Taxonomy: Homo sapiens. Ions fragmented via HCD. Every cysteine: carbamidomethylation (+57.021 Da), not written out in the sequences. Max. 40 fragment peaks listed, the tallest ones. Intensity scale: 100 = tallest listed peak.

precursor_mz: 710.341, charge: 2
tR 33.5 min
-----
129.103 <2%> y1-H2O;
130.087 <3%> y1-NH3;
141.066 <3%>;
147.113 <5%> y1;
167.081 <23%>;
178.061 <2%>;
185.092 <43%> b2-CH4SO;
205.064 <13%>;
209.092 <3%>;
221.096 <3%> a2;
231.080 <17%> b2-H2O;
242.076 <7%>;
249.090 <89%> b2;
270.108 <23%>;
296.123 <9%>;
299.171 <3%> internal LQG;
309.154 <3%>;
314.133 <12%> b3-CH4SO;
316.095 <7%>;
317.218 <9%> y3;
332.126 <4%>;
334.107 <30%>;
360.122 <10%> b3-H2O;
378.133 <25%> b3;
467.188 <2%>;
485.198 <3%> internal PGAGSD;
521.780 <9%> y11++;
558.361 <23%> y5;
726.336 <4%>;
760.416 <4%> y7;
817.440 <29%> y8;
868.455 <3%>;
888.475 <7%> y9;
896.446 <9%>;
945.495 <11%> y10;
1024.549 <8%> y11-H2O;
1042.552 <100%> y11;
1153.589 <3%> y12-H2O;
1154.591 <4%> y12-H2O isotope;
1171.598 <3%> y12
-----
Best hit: M(+15.99)TEPGAGSDLQGIK
Estimated probability: 99%
Modified residues: oxidation on M1
Share of listed intensity explained: 75%
Bond coverage: 9 of 13
Protein match: Long-chain specific acyl-CoA dehydrogenase, mitochondrial (ACADL, P28330)
Taxon: Homo sapiens
Precursor neutral mass: 1418.667 Da
Order not shown by the fragments: M1-T2, S8-D9, L10-Q11, G12-I13